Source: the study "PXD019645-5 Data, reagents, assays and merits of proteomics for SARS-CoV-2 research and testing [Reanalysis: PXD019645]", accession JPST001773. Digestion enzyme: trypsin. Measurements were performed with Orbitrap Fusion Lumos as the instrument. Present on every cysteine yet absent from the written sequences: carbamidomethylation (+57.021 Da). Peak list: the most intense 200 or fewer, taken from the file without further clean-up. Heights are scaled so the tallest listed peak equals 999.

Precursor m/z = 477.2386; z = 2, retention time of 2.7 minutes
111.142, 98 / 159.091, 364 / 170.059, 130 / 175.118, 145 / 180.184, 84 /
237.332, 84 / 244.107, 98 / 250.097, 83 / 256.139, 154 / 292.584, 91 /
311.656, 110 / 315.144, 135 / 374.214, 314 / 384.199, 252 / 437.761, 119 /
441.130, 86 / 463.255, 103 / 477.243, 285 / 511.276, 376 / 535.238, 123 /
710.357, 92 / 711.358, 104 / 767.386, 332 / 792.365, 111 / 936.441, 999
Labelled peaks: 175.118 [y1 +R]; 374.214 [y4 +AGA]; 511.276 [y5 +H]; 256.139 [y5++]; 767.386 [y8 +GAQ]; 384.199 [y8++]; 244.107 [b2 +WG]; 315.144 [b3 +A]; 311.656 [y6-NH3++]; 159.091 [immonium W]
Top hit: WGAQHAGAR (confident)
PTMs: none; Molecular formula: C41H60N16O11; Calculated mass: 952.4627 Da; Error: -0.1 ppm; Cleavages seen: 6 of 8; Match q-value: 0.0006; Order not shown by the fragments: A6-A8